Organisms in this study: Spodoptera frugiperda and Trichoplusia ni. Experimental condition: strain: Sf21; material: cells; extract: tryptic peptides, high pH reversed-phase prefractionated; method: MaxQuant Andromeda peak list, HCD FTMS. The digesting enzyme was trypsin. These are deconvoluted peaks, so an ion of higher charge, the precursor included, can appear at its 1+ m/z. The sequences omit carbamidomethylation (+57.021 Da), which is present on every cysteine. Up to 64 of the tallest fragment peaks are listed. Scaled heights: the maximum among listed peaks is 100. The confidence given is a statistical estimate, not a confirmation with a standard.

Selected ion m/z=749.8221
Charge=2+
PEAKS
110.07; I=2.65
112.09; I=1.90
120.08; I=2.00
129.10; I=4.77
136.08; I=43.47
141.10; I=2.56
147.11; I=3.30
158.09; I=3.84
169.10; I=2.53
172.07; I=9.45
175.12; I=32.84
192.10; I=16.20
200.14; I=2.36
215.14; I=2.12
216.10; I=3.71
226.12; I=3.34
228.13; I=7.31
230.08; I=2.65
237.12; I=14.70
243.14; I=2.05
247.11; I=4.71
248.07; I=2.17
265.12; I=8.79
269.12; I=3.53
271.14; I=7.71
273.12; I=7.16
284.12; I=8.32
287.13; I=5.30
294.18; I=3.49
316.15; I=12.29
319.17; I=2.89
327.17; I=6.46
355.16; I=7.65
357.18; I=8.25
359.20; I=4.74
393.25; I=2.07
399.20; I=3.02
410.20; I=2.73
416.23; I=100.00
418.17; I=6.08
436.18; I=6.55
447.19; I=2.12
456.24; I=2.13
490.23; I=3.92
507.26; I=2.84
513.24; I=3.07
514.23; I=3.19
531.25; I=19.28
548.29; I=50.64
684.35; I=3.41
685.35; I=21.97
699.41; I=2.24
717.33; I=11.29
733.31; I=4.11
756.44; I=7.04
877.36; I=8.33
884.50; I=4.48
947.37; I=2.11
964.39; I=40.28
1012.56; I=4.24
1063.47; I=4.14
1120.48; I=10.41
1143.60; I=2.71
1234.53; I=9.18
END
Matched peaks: {"175.12": "y1", "359.20": "y3", "416.23": "y4", "531.25": "y5", "717.33": "y6", "877.36": "y7", "964.39": "y8", "1063.47": "y9", "1120.48": "y10", "1234.53": "y11", "265.12": "b2", "436.18": "b4", "158.09": "y1-NH3", "399.20": "y4-NH3", "513.24": "y5-H2O", "514.23": "y5-NH3", "947.37": "y8-NH3", "247.11": "b2-H2O", "418.17": "b4-H2O", "237.12": "a2", "172.07": "int. NG", "216.10": "int. TN", "248.07": "int. SC", "271.14": "int. NGV", "273.12": "int. TNG", "112.09": "imm R-NH3", "136.08": "imm Y"}
Putative peptide: YTNGVSCWN(deam)GPSR 0.99
PTMs: deamidation on N9
Formula: C63H91N19O22S
Monoisotopic mass: 1497.6307 Da
Intensity explained: 62%
Backbone bonds with an ion: 10 of 12
Organism: Spodoptera frugiperda
Measured neutral mass: 1497.630 Da
Residues the ladder does not order: Y1-T2, P11-S12